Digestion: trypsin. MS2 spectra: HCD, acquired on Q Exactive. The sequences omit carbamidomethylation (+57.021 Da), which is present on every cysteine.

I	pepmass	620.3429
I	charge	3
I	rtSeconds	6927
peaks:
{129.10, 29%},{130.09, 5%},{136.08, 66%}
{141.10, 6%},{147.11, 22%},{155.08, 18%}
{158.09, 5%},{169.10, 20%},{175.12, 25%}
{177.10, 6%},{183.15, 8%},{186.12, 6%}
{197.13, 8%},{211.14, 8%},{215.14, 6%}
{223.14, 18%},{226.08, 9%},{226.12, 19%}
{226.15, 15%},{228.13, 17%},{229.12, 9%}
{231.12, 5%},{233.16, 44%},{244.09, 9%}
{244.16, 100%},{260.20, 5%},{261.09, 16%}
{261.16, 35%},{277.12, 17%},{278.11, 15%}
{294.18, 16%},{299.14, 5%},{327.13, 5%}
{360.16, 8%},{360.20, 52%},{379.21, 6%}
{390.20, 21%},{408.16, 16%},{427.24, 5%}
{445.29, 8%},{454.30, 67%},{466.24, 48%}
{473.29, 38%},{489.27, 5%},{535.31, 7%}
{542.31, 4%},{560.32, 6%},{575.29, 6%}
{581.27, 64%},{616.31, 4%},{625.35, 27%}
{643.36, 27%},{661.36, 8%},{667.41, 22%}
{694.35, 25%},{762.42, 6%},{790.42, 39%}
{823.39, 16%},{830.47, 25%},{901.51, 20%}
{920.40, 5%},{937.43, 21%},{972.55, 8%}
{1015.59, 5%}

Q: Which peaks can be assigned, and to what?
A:
129.10 y1-H2O
130.09 y1-NH3
136.08 immonium Y
147.11 y1
226.12 GPA internal
226.15 y2-H2O
233.16 a2
244.16 y2
261.16 b2
360.16 EMV internal
390.20 b3
408.16 FEM internal
454.30 y4
535.31 y10^2
616.31 PAAYNV internal
667.41 y6
762.42 a7
790.42 b7
830.47 y7
901.51 y8
972.55 y9

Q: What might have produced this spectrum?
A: LFEMVLGPAAYNVPLPK
Certainty: 0.99

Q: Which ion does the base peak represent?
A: The signal at m/z 244.16 is annotated y2: the last 2 residues (PK), charge 1+.

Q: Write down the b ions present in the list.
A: b2, b3 and b7.

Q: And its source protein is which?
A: MICOS complex subunit MIC60 (IMMT, Q16891), residues 85 to 101.